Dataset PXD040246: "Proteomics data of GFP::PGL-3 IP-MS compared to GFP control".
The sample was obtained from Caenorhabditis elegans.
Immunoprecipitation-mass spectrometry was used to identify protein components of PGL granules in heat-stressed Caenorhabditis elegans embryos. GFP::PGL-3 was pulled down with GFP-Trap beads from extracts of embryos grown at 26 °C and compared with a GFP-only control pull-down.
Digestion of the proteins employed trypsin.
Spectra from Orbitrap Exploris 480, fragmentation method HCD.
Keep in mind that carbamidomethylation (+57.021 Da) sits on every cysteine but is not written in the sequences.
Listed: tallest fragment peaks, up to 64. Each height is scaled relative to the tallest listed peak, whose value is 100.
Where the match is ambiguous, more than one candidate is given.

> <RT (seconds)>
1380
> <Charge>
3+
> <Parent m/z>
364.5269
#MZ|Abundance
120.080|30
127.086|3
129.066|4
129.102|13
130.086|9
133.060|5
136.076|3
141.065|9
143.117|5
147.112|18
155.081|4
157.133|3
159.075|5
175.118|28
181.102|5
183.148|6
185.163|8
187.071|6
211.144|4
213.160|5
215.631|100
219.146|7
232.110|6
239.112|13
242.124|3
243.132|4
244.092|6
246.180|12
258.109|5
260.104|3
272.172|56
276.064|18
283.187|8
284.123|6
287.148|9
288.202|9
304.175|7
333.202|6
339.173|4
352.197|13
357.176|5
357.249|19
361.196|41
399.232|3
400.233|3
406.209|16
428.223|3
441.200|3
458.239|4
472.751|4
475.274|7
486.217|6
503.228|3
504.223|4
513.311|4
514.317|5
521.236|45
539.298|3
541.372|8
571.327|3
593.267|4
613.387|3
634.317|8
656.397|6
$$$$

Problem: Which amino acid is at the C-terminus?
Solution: K = lysine.

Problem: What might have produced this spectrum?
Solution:
* FRGPIDCVK, very high

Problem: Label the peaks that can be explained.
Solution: imm F at 120.080, y1-H2O at 129.102, y1-NH3 at 130.086, y1 at 147.112, b3^2+ at 181.102, y2 at 246.180, b2-NH3 at 287.148, b2 at 304.175, a3 at 333.202, b3 at 361.196, y3 at 406.209, y8^2+ at 472.751, y4-H2O at 503.228, y4 at 521.236, b5 at 571.327, y5 at 634.317

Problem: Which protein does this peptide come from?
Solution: Putative tricarboxylate transport protein, mitochondrial (K11H3.3, P34519), residues 64 to 72; the same sequence is also encoded elsewhere (other genes: 1).

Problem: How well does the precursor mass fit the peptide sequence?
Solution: The m/z should be 364.5271 in theory, so the error is -0.4 ppm.

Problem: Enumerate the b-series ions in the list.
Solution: b2, b3 and b5.